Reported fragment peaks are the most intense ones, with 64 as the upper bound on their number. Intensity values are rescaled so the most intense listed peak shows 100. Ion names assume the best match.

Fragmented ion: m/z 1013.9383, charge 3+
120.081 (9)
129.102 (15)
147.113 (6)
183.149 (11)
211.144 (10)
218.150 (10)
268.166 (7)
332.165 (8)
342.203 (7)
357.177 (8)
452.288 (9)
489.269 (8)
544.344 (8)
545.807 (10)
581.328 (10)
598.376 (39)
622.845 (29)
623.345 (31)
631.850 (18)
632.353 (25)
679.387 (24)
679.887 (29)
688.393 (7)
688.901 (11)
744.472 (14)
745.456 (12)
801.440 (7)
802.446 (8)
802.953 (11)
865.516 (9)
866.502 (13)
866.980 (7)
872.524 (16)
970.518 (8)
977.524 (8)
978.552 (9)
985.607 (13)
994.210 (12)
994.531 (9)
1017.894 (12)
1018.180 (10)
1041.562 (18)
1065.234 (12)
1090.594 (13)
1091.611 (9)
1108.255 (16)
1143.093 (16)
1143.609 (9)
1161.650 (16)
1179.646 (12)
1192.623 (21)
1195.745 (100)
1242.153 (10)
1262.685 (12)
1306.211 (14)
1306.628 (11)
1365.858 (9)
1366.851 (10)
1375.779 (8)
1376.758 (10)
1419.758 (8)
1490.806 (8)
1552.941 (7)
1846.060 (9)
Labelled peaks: y(1)+ = 147.113 | y(2)+ = 218.150 | y(5)+ = 544.344 | y(7)+ = 744.472 | y(8)+ = 872.524 | y(9)+ = 985.607 | y(11)+ = 1195.745 | y(11)++ = 598.376 | y(13)+ = 1365.858 | b(3)+ = 332.165 | b(8)+ = 977.524 | b(8)++ = 489.269 | b(9)+ = 1090.594 | b(9)++ = 545.807 | b(10)+ = 1161.650 | b(10)++ = 581.328 | b(11)+ = 1262.685 | b(11)++ = 631.850 | b(12)+ = 1375.779 | b(12)++ = 688.393 | b(14)++ = 802.446 | y(1)-H2O+ = 129.102 | b(3)-CH4SO+ = 268.166 | b(11)-H2O++ = 622.845 | b(11)-NH3++ = 623.345 | b(12)-H2O++ = 679.387 | b(12)-NH3++ = 679.887 | int(LP-CO) = 183.149 | int(LP) = 211.144 | int(LID) = 342.203 | int(IDAG) = 357.177 | int(PLLQ) = 452.288 | imm(F) = 120.081 | b(11)++ isotope = 632.353 | b(12)++ isotope = 688.901 | b(14)++ isotope = 802.953 | y(13)+ isotope = 1366.851
Possible identities:
1. ALM[Oxidation]IFTRQLATLIDAGLPLLQSLNVLAK [high]
Elemental formula: C139H239N35O38S; Calculated monoisotopic mass: 3038.7566 Da; Precursor error: +12.0 ppm; Explained intensity: 66%; Bonds covered: 15 of 27; Source protein: Type II secretion system protein (Amuc_1584, B2ULL7); Organism: Akkermansia muciniphila; Precursor neutral mass: 3038.793 Da

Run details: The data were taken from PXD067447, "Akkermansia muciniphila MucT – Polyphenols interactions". The sample analysed here came from Akkermansia muciniphila ATCC BAA-835. Sample details: strain: MucT (ATCC BAA-835); material: cells; medium: basal medium; treatment: vehicle control; time: 12 h. The digesting enzyme was trypsin. The spectra come from Orbitrap Exploris 480, and fragmentation was by HCD.